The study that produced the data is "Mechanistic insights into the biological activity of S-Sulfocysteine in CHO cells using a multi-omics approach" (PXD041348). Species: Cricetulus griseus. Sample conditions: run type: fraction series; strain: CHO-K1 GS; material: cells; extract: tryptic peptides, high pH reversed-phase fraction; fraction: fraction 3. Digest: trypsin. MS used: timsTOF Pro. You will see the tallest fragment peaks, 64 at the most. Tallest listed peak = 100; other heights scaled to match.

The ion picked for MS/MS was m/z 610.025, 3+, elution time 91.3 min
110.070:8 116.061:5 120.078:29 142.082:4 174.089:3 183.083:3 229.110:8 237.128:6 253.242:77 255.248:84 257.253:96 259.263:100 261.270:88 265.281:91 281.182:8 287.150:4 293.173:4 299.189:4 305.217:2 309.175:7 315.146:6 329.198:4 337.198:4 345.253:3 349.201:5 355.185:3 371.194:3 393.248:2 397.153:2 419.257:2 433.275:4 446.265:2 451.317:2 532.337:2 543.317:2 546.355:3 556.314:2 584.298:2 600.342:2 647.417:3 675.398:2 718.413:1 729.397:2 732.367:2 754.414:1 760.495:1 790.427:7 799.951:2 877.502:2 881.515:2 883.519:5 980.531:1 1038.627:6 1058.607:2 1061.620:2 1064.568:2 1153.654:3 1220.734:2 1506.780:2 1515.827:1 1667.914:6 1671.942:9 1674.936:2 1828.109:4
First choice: [+304.2071]-QIEDFNIGK[+304.2071]R
Est. probability: 0.90
Could also be: n/a
Modifications: a TMTpro tag on the N-terminus and a TMTpro tag on K9; Calculated monoisotopic mass: 1827.0500 Da; Bonds covered: 4 of 9; Protein match: Small ribosomal subunit protein uS9m (Mrps9, G3H5N7); Protein positions: 77-86; Taxon: Cricetulus griseus; Precursor neutral mass: 1827.053 Da
Fragment annotation:
110.070 8 ?
116.061 5 ?
120.078 29 imm F
142.082 4 ?
174.089 3 ?
183.083 3 ?
229.110 8 ?
237.128 6 ?
253.242 77 ?
255.248 84 ?
257.253 96 ?
259.263 100 ?
261.270 88 ?
265.281 91 ?
281.182 8 ?
287.150 4 ?
293.173 4 ?
299.189 4 ?
305.217 2 ?
309.175 7 ?
315.146 6 ?
329.198 4 ?
337.198 4 ?
345.253 3 ?
349.201 5 ?
355.185 3 ?
371.194 3 ?
393.248 2 ?
397.153 2 ?
419.257 2 ?
433.275 4 b1
446.265 2 ?
451.317 2 ?
532.337 2 ?
543.317 2 ?
546.355 3 b2
556.314 2 ?
584.298 2 ?
600.342 2 ?
647.417 3 a3
675.398 2 b3
718.413 1 ?
729.397 2 ?
732.367 2 ?
754.414 1 ?
760.495 1 y4-17
790.427 7 b4
799.951 2 ?
877.502 2 ?
881.515 2 ?
883.519 5 ?
980.531 1 ?
1038.627 6 y6
1058.607 2 ?
1061.620 2 ?
1064.568 2 ?
1153.654 3 y7
1220.734 2 ?
1506.780 2 ?
1515.827 1 ?
1667.914 6 ?
1671.942 9 ?
1674.936 2 ?
1828.109 4 ?